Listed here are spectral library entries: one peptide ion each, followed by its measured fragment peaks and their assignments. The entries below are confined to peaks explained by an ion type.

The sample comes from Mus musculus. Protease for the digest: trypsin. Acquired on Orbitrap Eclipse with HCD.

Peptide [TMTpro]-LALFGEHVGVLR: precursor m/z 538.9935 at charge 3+
<pre>
* 110.071 54 imm(H)
* 120.081 48 imm(F)
* 175.119 26 y1
* 340.714 21 y6^2
* 418.299 39 b1
* 444.293 100 y4
* 489.336 89 b2
* 536.809 30 b7^2
* 543.361 77 y5
* 602.420 85 b3
* 680.420 34 y6
* 806.510 29 b5
* 866.484 68 y8
* 935.552 66 b6
* 1013.552 48 y9
* 1197.672 29 y11
</pre>
Estimated confidence: high

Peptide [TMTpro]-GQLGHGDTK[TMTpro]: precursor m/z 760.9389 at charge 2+
<pre>
* 305.215 29 cleaved tag
* 362.236 23 b1
* 451.321 48 y1
* 490.295 75 b2
* 552.367 100 y2
* 603.379 30 b3
* 660.400 47 b4
* 667.395 25 y3
* 724.416 71 y4
* 751.931 24 p-H2O^2
* 769.461 33 a5
* 797.458 62 b5
* 854.480 31 b6
* 861.472 20 y5
* 918.496 58 y6
* 969.508 63 b7
* 1031.579 37 y7
* 1159.637 22 y8
</pre>
Estimated confidence: high

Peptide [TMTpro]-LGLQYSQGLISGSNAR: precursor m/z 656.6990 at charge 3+
<pre>
* 136.076 43 imm(Y)
* 175.119 8 y1
* 186.087 5 int. QG
* 273.120 7 int. SQG
* 305.214 6 cleaved tag
* 418.299 14 b1
* 475.320 49 b2
* 504.253 27 y5
* 560.410 9 a3
* 588.404 55 b3
* 591.285 82 y6
* 688.469 7 a4
* 704.369 64 y7
* 716.463 100 b4
* 817.454 17 y8
* 851.532 5 a5
* 874.475 61 y9
* 879.527 24 b5
* 948.548 8 b6-H2O
* 966.558 12 b6
* 985.507 7 y10-NH3
* 1002.533 20 y10
* 1089.565 18 y11
* 1151.639 17 b8
* 1252.628 8 y12
</pre>
Estimated confidence: high

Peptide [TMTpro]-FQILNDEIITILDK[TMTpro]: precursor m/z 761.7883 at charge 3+
<pre>
* 187.144 15 int. IT-CO
* 197.128 9 int. IT-H2O
* 215.139 11 int. IT
* 230.077 12 int. ND
* 245.077 16 int. DE
* 343.162 9 int. LND
* 359.120 18 int. NDE
* 451.320 49 y1
* 452.283 13 b1
* 566.347 75 y2
* 580.342 91 b2
* 679.431 55 y3
* 693.425 100 b3
* 792.516 19 y4
* 806.509 55 b4
* 893.563 19 y5
* 920.551 18 b5
* 1035.579 22 b6
* 1147.603 8 b7-NH3
* 1164.621 74 b7
</pre>
Estimated confidence: high